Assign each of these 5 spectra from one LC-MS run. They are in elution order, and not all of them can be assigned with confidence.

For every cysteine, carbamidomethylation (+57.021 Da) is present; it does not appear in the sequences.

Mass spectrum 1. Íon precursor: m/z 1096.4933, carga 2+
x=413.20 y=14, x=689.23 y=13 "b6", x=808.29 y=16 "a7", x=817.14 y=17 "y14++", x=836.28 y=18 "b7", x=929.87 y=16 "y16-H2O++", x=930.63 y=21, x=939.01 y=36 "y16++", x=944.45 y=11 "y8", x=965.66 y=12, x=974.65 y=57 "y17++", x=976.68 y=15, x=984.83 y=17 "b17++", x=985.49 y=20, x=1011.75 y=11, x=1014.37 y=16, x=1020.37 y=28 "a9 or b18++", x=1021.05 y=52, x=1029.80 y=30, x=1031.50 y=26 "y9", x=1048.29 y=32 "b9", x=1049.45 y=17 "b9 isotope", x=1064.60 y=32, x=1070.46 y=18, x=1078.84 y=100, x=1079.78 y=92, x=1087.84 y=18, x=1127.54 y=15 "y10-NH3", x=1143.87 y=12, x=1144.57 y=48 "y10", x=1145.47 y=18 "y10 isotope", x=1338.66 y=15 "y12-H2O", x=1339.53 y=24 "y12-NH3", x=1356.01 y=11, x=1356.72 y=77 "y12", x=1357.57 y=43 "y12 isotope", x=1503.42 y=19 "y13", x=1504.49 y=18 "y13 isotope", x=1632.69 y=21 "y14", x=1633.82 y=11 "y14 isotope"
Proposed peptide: FPAEDEFPDLSSHNNHMAK[Label:13C(6)]
Probability: 99%
Also possible: none close
Monoisotopic mass: 2190.9736 Da
Precursor mass error: -0.7 ppm
Explained intensity: 56%
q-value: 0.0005
Protein match: Creatine kinase B-type (Ckb, Q04447)
Protein's organism: Mus musculus

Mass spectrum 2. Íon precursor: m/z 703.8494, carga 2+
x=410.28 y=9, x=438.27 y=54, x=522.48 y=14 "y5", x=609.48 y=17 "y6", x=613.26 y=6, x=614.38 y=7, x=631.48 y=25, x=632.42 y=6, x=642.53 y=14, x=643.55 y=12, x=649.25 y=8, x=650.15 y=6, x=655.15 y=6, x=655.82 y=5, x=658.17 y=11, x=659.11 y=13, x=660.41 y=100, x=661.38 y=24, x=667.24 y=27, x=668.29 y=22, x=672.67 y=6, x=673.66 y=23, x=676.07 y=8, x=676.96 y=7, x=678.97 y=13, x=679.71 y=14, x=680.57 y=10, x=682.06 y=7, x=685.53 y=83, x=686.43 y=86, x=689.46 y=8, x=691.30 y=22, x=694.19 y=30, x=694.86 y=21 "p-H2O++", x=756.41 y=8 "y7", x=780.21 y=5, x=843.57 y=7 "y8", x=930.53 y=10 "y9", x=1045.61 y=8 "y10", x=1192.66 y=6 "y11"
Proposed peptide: LTFDSSFSPNTGK[Label:13C(6)]
Probability: 90%
Also possible: none close
Monoisotopic mass: 1405.6821 Da
Precursor mass error: +1.5 ppm
Explained intensity: 12%
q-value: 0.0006
Protein match: Non-selective voltage-gated ion channel VDAC1 (Vdac1, Q60932)
Protein's organism: Mus musculus

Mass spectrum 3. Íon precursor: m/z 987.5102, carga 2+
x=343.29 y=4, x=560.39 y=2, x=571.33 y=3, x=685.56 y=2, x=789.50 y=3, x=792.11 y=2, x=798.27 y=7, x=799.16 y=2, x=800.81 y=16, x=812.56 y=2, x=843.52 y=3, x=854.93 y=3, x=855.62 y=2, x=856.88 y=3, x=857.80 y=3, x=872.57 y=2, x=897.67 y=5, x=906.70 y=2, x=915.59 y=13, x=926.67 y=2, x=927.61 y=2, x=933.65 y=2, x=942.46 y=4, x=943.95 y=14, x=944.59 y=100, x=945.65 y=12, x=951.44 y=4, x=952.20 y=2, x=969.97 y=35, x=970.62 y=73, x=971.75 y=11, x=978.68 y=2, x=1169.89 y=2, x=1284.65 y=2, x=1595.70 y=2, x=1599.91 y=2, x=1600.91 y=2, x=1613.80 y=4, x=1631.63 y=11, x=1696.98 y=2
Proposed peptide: unknown

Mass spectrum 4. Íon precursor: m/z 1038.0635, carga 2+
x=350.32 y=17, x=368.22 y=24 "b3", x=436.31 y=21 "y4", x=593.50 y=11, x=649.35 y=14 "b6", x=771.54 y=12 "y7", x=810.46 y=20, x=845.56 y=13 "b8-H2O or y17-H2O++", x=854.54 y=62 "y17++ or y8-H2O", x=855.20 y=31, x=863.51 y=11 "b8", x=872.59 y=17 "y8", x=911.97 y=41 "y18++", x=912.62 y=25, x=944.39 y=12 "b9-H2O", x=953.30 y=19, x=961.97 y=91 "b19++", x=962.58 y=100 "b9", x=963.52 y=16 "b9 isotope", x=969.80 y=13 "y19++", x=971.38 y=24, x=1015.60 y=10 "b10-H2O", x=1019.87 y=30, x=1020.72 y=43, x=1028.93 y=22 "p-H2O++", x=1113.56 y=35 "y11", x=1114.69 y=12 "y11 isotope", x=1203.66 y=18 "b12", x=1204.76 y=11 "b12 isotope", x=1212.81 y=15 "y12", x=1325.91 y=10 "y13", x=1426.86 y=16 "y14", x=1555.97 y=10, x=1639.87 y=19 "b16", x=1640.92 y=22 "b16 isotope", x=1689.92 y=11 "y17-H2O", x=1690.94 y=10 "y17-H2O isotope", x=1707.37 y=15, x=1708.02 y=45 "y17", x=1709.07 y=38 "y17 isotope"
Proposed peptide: HDDPALTLVAGLTSNK[Label:13C(6)]PADK[Label:13C(6)]
Probability: 99%
Also possible: none close
Monoisotopic mass: 2074.1097 Da
Precursor mass error: +1.3 ppm
Explained intensity: 75%
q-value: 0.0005
Protein match: Pyridoxal-dependent decarboxylase domain-containing protein 1 (Pdxdc1, Q99K01)
Protein's organism: Mus musculus

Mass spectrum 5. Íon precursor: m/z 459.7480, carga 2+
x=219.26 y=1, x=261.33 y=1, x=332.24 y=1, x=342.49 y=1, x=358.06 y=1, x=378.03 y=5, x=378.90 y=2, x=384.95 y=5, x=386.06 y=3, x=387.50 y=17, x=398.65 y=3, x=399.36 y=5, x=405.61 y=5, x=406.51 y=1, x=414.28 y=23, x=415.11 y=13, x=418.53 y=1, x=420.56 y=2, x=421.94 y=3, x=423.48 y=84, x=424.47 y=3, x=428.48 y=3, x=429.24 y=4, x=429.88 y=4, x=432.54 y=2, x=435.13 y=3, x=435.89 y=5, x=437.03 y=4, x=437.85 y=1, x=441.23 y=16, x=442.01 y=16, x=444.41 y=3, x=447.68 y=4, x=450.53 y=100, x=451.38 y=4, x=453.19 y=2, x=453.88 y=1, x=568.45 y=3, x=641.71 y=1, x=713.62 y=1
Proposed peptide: unassigned

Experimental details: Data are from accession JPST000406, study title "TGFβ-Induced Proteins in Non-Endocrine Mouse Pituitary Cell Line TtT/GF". Species: Mus musculus. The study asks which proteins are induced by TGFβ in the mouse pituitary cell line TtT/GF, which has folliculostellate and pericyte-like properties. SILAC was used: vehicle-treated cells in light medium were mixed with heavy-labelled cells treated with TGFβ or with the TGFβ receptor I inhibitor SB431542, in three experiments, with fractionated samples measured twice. Conditions of this sample: strain: TtT/GF; material: cultured cells; silac mix: vehicle (light) and SB431542 TGFβ receptor I inhibitor (heavy); fraction: fraction 6. The proteins were cleaved with trypsin. For these measurements the instrument was LTQ Orbitrap. Expect fragment mass errors of up to 0.5 m/z.